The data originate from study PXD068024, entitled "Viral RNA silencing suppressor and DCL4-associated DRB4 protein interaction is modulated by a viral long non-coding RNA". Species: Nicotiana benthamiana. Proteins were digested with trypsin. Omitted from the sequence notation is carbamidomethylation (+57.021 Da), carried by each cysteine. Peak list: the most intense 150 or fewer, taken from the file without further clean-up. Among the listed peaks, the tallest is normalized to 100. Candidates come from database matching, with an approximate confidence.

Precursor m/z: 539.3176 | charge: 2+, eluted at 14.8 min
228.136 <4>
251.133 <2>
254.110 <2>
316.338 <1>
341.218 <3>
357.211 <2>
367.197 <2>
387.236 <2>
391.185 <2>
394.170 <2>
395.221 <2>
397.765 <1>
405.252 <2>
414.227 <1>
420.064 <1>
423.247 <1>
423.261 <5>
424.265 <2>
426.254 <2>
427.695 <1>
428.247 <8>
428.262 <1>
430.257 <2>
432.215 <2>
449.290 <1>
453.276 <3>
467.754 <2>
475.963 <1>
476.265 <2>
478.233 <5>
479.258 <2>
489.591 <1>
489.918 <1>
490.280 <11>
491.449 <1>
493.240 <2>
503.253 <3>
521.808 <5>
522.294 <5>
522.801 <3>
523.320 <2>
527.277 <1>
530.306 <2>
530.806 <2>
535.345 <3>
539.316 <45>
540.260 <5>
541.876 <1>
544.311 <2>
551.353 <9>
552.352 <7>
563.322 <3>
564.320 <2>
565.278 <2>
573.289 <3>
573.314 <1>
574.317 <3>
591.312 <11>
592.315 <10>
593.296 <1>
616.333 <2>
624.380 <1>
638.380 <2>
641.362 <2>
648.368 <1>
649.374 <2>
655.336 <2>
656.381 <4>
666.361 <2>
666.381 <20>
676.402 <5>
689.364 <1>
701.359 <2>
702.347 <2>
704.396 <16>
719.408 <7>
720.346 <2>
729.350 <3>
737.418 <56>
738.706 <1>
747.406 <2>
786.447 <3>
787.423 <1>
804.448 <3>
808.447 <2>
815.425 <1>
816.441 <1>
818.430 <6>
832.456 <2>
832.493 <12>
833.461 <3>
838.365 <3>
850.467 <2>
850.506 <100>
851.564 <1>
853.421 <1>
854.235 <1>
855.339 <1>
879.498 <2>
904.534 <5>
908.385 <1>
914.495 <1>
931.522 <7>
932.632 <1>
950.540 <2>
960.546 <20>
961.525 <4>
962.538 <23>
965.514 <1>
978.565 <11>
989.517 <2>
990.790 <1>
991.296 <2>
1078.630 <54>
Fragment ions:
228.136 b2
341.218 b3
395.221 b4-17
405.252 y3-18
423.261 y3
424.265 y3 iso1
428.247 LADK internal
527.277 b5
530.306 p-18(2+)
530.806 p-18(2+) iso1
539.316 p(2+)
551.353 y4
648.368 y5-18
666.381 y5
719.408 y6-18
737.418 y6
818.430 b7
832.493 y7-18
833.461 y7-17
850.506 y7
914.495 b8-17
931.522 b8
960.546 y8-18
961.525 y8-17
978.565 y8
Ranked matches:
1. VQLADKYLK, near certain
Mods: none
Chemical formula: C50H84N12O14
Theoretical neutral mass: 1076.6230 Da
Error: -2.2 ppm
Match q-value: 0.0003